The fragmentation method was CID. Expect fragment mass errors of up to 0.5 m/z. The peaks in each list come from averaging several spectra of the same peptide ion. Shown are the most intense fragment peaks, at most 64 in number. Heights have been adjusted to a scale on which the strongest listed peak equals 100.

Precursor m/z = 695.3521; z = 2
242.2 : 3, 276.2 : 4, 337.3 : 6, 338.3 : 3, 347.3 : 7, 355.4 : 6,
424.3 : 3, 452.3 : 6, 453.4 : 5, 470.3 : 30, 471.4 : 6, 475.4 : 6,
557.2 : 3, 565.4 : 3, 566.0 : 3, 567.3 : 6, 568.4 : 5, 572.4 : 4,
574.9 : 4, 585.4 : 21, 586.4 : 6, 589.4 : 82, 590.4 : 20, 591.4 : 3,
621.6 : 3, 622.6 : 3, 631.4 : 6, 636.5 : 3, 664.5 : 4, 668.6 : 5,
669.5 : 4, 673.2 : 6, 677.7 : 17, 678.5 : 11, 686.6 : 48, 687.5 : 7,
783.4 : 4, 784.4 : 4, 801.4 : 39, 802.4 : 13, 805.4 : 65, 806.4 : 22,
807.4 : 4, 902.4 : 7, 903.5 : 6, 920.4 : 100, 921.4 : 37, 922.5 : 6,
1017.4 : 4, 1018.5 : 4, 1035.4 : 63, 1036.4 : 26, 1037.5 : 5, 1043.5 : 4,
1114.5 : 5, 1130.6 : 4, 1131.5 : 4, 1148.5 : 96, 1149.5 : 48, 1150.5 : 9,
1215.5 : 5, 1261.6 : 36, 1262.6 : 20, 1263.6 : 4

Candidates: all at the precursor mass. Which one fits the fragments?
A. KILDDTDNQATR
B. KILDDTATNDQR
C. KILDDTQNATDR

A, sequence KILDDTDNQATR. The counts of b and y ions that match are 20 for A, 13 for B and 13 for C.

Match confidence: confident
Peak assignments: {"242.2": "b2+", "276.2": "y2+", "337.3": "b3-H2O+", "347.3": "y3+", "355.4": "b3+", "452.3": "b4-H2O+", "470.3": "b4+", "471.4": "b4+ isotope", "475.4": "y4+", "567.3": "b5-H2O+", "574.9": "y10++", "585.4": "b5+", "586.4": "b5+ isotope", "589.4": "y5+", "590.4": "y5+ isotope", "631.4": "y11++", "686.6": "parent-H2O++", "783.4": "b7-H2O+", "801.4": "b7+", "802.4": "b7+ isotope", "805.4": "y7+", "806.4": "y7+ isotope", "902.4": "y8-H2O+", "920.4": "y8+", "921.4": "y8+ isotope", "1017.4": "y9-H2O+", "1035.4": "y9+", "1036.4": "y9+ isotope", "1043.5": "b9+", "1114.5": "b10+", "1130.6": "y10-H2O+", "1148.5": "y10+", "1149.5": "y10+ isotope", "1215.5": "b11+", "1261.6": "y11+", "1262.6": "y11+ isotope"}